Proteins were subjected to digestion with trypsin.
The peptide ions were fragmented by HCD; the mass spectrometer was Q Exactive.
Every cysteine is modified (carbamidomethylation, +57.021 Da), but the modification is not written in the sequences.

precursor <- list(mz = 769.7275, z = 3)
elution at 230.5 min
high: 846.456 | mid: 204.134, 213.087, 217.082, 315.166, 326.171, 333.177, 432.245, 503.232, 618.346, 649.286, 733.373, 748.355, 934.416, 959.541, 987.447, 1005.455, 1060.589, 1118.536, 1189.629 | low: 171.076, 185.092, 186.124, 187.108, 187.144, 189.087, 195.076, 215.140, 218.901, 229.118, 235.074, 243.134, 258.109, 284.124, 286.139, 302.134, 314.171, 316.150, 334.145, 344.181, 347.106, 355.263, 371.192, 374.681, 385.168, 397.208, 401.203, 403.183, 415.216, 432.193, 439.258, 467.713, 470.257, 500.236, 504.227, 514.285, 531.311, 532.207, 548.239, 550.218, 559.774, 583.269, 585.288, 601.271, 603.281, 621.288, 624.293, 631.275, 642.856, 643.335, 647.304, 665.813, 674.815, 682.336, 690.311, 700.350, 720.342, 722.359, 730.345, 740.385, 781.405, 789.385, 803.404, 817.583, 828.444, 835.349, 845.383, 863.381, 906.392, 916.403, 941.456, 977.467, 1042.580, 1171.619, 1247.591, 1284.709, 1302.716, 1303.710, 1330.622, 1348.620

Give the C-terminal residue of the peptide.
Residue: lysine (K).

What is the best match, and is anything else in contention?
TDVSM[Oxidation]VVDAAIETIIDSVVEGK
Posterior probability: 99%
Other possibilities: -

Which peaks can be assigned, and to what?
m/z 186.124: y2-H2O
m/z 187.108: y2-NH3
m/z 187.144: int TI-CO
m/z 189.087: a2
m/z 204.134: y2
m/z 215.140: int TI
m/z 217.082: b2
m/z 229.118: int ID
m/z 235.074: int SM[Oxidation]
m/z 243.134: int IE
m/z 258.109: int DAA
m/z 284.124: int DVS-H2O
m/z 286.139: int VDA
m/z 302.134: int DVS
m/z 314.171: int VVD
m/z 315.166: y3-H2O
m/z 316.150: b3
m/z 326.171: int IET-H2O
m/z 333.177: y3
m/z 334.145: int VSM[Oxidation]
m/z 344.181: int IET
m/z 371.192: int DAAI
m/z 385.168: b4-H2O
m/z 401.203: int DSVV
m/z 403.183: b4
m/z 415.216: y4-NH3
m/z 432.245: y4
m/z 514.285: y5-NH3
m/z 531.311: y5
m/z 532.207: b5-H2O
m/z 550.218: b5
m/z 585.288: b6-CH4SO
m/z 618.346: y6
m/z 621.288: a6
m/z 631.275: b6-H2O
m/z 642.856: y12-H2O 2+
m/z 649.286: b6
m/z 730.345: b7-H2O
m/z 733.373: y7
m/z 748.355: b7
m/z 828.444: y8-H2O
m/z 846.456: y8
m/z 863.381: b8
m/z 916.403: b9-H2O
m/z 934.416: b9
m/z 941.456: b10-CH4SO
m/z 959.541: y9
m/z 977.467: a10
m/z 987.447: b10-H2O
m/z 1005.455: b10
m/z 1042.580: y10-H2O
m/z 1060.589: y10
m/z 1118.536: b11
m/z 1171.619: y11-H2O
m/z 1189.629: y11
m/z 1247.591: b12
m/z 1284.709: y12-H2O
m/z 1302.716: y12
m/z 1303.710: y12 isotope
m/z 1330.622: b13-H2O
m/z 1348.620: b13

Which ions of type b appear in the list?
b2, b3, b4, b5, b6, b7, b8, b9, b10, b11, b12 and b13.